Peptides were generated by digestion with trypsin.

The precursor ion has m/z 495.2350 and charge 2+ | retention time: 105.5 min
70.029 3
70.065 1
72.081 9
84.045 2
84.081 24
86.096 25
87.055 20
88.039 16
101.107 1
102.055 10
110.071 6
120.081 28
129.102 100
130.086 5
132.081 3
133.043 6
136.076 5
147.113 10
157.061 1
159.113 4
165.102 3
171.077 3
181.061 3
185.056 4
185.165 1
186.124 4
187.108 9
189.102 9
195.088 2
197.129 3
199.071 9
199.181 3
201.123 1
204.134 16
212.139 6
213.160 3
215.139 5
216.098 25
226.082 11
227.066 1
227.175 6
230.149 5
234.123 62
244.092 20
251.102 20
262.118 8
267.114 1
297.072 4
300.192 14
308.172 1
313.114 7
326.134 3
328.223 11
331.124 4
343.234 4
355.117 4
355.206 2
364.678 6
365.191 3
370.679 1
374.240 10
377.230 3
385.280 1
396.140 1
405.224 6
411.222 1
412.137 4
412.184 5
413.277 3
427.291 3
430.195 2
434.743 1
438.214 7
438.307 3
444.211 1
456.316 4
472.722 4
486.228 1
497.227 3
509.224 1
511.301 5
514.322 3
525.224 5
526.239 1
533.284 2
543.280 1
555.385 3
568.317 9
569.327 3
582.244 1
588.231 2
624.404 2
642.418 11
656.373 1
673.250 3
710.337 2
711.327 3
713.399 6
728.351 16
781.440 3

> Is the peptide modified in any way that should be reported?
Yes. What should be reported: carbamidomethylation on the N-terminus and carbamidomethylation on C3.

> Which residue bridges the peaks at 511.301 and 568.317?
For a gap of 57.016, the match is glycine (G), with residue mass 57.021.

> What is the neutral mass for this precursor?
It is 988.455 Da, since (m/z − 1.00728) × 2 gives that value.

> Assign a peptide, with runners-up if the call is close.
[+57.0215]-GFC[+57.0215]GHGIGK 85%

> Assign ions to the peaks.
84.081 -> Imm-K-17, 86.096 -> Imm-L/I, 87.055 -> a1, 101.107 -> Imm-K, 110.071 -> Imm-H, 120.081 -> Imm-F, 129.102 -> y1-18, 130.086 -> y1-17, 133.043 -> Imm-C(cam), 147.113 -> y1, 186.124 -> y2-18, 187.108 -> y2-17, 204.134 -> y2, 234.123 -> a2, 262.118 -> b2, 300.192 -> y3-17, 308.172 -> internal HGI, 355.117 -> internal C[+57.0215]GH, 364.678 -> y7^2, 365.191 -> internal GHGI, 374.240 -> y4, 412.137 -> internal C[+57.0215]GHG, 438.214 -> y8^2, 486.228 -> p-18^2, 511.301 -> y5, 568.317 -> y6, 673.250 -> b6, 711.327 -> y7-17, 728.351 -> y7

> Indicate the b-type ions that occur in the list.
b2 and b6.

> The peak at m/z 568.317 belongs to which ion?
The ion observed at m/z 568.317 is y6. It represents the last 6 residues (GHGIGK), charge 1+.

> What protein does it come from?
Methionine aminopeptidase (map, P56102, Helicobacter pylori), residues 165 to 173.